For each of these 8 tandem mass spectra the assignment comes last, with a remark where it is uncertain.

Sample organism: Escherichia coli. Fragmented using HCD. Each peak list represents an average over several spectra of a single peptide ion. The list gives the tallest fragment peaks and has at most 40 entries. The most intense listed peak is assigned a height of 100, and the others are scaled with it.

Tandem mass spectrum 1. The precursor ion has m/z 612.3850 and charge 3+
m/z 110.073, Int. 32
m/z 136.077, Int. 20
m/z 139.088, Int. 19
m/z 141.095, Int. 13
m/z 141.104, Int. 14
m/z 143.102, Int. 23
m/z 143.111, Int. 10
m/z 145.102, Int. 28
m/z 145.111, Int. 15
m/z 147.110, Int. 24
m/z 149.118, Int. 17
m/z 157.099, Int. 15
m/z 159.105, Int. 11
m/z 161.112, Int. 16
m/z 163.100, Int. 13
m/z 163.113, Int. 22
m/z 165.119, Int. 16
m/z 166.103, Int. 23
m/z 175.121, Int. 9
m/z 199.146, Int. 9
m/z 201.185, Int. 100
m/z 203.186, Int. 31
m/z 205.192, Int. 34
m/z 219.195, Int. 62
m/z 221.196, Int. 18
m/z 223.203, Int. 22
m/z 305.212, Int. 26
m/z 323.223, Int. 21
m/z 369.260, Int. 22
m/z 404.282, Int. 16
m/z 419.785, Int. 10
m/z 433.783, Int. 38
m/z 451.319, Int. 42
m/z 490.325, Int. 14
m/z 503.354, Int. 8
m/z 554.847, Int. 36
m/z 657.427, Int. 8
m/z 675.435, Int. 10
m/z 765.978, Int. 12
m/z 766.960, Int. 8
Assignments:
- y1, 451.319
- b1^2, 369.260
- b2^2, 433.783
- b3^2, 490.325
- b4^2, 554.847
- imm(Y), 136.077
- tag ion, 305.212
Interpretation: [iTRAQ8plex]-K[iTRAQ8plex]EIEIYK[iTRAQ8plex]
Estimated confidence: 99%
Chemical formula: C64[13C]21H143N18[15N]3O22 | Explained intensity: 22%

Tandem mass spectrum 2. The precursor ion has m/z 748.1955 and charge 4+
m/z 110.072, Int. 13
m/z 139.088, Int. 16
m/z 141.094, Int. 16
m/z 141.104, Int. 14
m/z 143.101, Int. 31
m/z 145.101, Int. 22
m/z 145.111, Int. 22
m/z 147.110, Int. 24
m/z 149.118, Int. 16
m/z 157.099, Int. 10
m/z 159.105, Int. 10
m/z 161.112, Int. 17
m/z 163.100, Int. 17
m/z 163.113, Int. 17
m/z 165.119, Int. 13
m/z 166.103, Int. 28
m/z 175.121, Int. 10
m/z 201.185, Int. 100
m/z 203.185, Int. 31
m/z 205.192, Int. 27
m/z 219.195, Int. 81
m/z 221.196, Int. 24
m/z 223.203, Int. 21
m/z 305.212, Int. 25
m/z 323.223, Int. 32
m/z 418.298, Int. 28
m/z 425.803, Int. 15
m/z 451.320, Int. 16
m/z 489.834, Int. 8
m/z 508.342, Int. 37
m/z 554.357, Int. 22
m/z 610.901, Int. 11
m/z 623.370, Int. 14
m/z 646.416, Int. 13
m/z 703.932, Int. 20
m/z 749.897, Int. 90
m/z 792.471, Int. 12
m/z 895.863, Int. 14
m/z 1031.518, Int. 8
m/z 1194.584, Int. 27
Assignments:
- y1, 451.320
- y2, 508.342
- y3, 623.370
- y9^2, 792.471
- b1, 418.298
- b2^2, 425.803
- b3^2, 489.834
- b4^2, 554.357
- b5^2, 610.901
- b6^2, 646.416
- b7^2, 703.932
- tag ion, 305.212
Interpretation: [iTRAQ8plex]-LK[iTRAQ8plex]QELAN[Deamidated]GTLK[iTRAQ8plex]QEN[Deamidated]GK[iTRAQ8plex]
Estimated confidence: 99%
Chemical formula: C103[13C]28H225N33[15N]4O40 | Explained intensity: 23%

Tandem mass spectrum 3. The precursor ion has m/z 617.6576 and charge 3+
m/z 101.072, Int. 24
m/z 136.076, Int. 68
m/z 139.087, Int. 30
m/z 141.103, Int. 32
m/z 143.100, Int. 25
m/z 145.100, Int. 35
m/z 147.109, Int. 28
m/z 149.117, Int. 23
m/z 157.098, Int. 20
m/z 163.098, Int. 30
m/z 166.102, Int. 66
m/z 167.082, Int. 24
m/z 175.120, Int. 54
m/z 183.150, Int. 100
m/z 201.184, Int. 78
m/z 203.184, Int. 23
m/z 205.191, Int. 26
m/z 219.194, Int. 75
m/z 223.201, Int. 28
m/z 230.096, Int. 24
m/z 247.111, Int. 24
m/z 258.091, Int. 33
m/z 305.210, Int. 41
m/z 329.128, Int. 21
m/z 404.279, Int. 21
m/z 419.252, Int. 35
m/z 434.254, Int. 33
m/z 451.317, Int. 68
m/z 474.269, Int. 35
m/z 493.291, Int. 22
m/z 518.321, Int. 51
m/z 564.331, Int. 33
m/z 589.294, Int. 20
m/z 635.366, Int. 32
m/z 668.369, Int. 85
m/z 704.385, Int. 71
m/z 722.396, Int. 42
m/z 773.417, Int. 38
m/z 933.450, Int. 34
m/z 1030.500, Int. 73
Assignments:
- y1, 175.120
- y4, 474.269
- y5, 589.294
- y7, 773.417
- y8, 933.450
- y9, 1030.500
- b2, 493.291
- b3, 564.331
- b4, 635.366
- b5, 722.396
- b5-18, 704.385
- internal PC[Carbamidomethyl]A, 329.128
- tag ion, 305.210
Interpretation: [iTRAQ8plex]-TSAASVPC[Carbamidomethyl]ALDEAVR
Estimated confidence: 99%
Chemical formula: C70[13C]7H131N22[15N]O27S | Explained intensity: 32%

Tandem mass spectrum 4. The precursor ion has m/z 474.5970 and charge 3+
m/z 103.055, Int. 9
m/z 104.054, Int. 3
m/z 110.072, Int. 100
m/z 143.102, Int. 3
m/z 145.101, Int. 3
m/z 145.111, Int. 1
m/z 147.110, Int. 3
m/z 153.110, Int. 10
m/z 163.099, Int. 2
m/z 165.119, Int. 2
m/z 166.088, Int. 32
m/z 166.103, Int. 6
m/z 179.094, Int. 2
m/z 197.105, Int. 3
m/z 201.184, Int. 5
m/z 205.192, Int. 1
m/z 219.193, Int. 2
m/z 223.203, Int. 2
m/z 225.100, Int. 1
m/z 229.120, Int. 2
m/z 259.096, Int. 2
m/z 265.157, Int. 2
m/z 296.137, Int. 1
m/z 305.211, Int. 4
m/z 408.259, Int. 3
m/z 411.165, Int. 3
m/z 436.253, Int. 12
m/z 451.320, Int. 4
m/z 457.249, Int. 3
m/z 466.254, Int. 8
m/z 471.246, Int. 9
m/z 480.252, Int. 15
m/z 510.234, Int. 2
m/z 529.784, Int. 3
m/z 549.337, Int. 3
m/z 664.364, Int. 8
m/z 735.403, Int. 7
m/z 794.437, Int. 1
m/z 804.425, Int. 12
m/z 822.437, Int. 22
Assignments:
- y1, 166.088
- y2, 265.157
- b1, 436.253
- b2, 549.337
- b3, 664.364
- b4, 735.403
- b5, 822.437
- b6^2, 480.252
- b7^2, 529.784
- b5-18, 804.425
- b6-18^2, 471.246
- a1, 408.259
- a5, 794.437
- internal SH-28, 197.105
- internal SH, 225.100
- internal LD, 229.120
- internal ASH, 296.137
- internal DASH, 411.165
- imm(M), 104.054
- imm(H), 110.072
- tag ion, 305.211
Interpretation: [iTRAQ8plex]-MLDASHVVVF
Estimated confidence: 99%
Chemical formula: C58[13C]7H104N15[15N]O17S | Explained intensity: 78%

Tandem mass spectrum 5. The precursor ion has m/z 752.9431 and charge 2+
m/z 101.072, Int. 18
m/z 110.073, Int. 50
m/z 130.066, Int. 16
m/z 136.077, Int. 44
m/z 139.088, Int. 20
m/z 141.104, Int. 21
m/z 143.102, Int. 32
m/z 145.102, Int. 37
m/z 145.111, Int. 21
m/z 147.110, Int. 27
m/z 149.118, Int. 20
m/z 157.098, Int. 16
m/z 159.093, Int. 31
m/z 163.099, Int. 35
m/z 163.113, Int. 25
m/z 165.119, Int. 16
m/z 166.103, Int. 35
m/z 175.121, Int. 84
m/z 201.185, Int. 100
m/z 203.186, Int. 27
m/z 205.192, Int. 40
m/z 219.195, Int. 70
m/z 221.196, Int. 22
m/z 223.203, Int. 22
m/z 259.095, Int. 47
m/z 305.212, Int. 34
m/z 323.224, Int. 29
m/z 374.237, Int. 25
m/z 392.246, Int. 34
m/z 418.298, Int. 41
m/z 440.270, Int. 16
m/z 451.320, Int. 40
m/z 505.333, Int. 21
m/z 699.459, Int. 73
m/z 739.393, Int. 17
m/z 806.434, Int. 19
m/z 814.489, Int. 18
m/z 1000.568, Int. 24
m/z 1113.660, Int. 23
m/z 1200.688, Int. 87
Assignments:
- y1, 175.121
- y6, 699.459
- y7, 814.489
- y8, 1000.568
- y9, 1113.660
- b1, 392.246
- b2, 505.333
- b4, 806.434
- b8-17, 1200.688
- imm(Q), 101.072
- imm(W), 159.093
- tag ion, 305.212
Interpretation: [iTRAQ8plex]-SLWDQGIILR
Estimated confidence: 99%
Chemical formula: C62[13C]7H113N18[15N]O18 | Explained intensity: 34%

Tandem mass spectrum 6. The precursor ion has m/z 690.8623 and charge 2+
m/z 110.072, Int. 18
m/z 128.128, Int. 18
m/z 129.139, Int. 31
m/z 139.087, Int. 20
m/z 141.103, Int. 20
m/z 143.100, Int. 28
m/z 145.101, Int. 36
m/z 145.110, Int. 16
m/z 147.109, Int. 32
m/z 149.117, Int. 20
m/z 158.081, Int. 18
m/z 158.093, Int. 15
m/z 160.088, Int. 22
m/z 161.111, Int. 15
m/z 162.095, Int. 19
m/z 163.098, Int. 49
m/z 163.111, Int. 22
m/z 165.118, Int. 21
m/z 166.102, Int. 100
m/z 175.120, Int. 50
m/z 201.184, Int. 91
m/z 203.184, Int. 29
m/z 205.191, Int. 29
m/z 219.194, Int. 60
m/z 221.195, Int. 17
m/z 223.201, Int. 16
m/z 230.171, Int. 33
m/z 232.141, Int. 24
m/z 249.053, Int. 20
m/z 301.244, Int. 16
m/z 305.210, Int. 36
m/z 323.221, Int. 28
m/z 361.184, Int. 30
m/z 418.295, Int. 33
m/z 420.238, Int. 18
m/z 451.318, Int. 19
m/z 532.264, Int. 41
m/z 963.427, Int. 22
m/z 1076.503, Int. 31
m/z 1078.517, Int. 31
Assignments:
- y1, 175.120
- y4, 532.264
- y8, 963.427
- b1, 418.295
- y1-17, 158.093
- tag ion, 305.210
Interpretation: [iTRAQ8plex]-ITTNN[Deamidated]GWNR
Estimated confidence: 85%
Chemical formula: C52[13C]7H93N18[15N]O19 | Explained intensity: 16%

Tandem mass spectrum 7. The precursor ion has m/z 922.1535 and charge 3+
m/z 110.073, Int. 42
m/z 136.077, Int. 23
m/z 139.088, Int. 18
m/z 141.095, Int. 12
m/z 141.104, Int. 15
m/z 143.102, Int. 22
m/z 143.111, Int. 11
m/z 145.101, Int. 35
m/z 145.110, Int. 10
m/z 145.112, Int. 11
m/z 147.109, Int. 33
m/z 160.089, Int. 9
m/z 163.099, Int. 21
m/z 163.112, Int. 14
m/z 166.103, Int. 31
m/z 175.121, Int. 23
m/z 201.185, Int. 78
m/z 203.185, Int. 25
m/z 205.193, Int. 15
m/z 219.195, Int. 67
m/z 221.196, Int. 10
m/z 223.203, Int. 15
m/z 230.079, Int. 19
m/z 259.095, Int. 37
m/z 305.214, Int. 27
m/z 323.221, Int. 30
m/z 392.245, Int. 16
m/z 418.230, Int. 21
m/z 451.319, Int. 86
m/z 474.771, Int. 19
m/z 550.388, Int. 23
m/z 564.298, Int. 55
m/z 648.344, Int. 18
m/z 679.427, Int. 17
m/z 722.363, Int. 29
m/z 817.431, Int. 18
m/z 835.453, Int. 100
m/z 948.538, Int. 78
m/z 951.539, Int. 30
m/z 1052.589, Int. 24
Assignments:
- y1, 451.319
- y2, 550.388
- y3, 679.427
- y6, 951.539
- y7, 1052.589
- b1, 392.245
- b3, 564.298
- b5, 722.363
- b6, 835.453
- b7, 948.538
- b6-18, 817.431
- internal N[Deamidated]N, 230.079
- imm(Y), 136.077
- tag ion, 305.214
Interpretation: [iTRAQ8plex]-SGN[Deamidated]GTLILSATN[Deamidated]NYTGNTEVK[iTRAQ8plex]
Estimated confidence: 55%
Other contenders: [iTRAQ8plex]-SGN[Deamidated]GTLILSATNN[Deamidated]YTGNTEVK[iTRAQ8plex] (prob. 45%)

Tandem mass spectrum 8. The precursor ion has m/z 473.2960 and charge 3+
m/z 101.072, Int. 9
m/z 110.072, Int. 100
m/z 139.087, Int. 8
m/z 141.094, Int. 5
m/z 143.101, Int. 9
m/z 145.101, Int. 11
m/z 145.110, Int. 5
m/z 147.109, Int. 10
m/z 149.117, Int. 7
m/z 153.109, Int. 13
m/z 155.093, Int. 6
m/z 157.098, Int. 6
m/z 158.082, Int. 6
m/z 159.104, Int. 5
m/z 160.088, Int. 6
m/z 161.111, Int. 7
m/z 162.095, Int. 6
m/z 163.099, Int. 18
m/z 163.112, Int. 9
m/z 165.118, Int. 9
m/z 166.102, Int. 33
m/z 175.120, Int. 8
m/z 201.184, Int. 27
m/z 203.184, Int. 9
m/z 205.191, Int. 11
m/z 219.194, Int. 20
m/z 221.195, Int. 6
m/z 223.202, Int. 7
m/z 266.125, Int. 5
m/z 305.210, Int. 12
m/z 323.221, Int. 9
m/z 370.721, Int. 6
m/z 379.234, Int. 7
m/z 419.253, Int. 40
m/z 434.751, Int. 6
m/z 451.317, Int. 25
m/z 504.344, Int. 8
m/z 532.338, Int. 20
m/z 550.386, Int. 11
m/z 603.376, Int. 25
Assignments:
- y1, 451.317
- y2, 550.386
- b1, 419.253
- b2, 532.338
- b3, 603.376
- b4^2, 370.721
- b5^2, 434.751
- a2, 504.344
- internal HQ, 266.125
- imm(Q), 101.072
- imm(H), 110.072
- tag ion, 305.210
Interpretation: [iTRAQ8plex]-NIAHQVK[iTRAQ8plex]
Estimated confidence: 99%
Chemical formula: C49[13C]14H108N18[15N]2O16 | Explained intensity: 49%